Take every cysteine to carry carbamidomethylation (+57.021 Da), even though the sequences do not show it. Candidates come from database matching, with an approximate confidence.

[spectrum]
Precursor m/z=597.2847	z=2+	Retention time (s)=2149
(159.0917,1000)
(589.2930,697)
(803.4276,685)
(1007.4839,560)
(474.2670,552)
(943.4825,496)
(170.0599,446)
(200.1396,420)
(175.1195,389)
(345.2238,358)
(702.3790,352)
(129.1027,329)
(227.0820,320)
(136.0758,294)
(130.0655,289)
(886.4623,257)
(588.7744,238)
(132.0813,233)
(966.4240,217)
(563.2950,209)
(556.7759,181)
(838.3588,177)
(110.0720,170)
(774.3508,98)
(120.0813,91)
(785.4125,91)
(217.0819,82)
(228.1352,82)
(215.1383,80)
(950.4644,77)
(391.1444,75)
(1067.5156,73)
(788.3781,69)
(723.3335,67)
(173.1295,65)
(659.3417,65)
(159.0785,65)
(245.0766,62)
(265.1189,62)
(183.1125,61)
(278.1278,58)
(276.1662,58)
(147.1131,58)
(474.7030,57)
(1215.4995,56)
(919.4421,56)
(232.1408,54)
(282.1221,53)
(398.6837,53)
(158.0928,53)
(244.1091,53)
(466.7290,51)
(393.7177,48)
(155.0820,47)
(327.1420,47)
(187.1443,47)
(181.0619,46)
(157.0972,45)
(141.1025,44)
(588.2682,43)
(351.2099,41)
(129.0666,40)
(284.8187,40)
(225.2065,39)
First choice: WGM[+15.9949]TLDEGIR [very strong]
Chemical formula: C51H80N14O17S
Theoretical neutral mass: 1192.5547 Da
Bond coverage: 8 of 9
From protein: Tubulointerstitial nephritis antigen-like (TINAGL1, Q9GZM7)
Protein positions: 166-175
Protein's organism: Homo sapiens
Observed mass: 1192.555 Da
Order not shown by the fragments: G8-I9
What each peak is: 159.0917 is immonium W, 589.2930 is y5, 803.4276 is y7, 1007.4839 is y9, 474.2670 is y4, 943.4825 is y9-64, 175.1195 is y1, 345.2238 is y3, 702.3790 is y6, 886.4623 is y8-64, 588.7744 is precursor-17^2, 785.4125 is y7-18, 217.0819 is internal-DE-28, 215.1383 is internal-TL, 950.4644 is y8, 391.1444 is b3, 245.0766 is internal-DE, 158.0928 is y1-17, 244.1091 is b2, 466.7290 is y8-18^2, 187.1443 is internal-TL-28

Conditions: Sample species: Homo sapiens. Fragmented by HCD.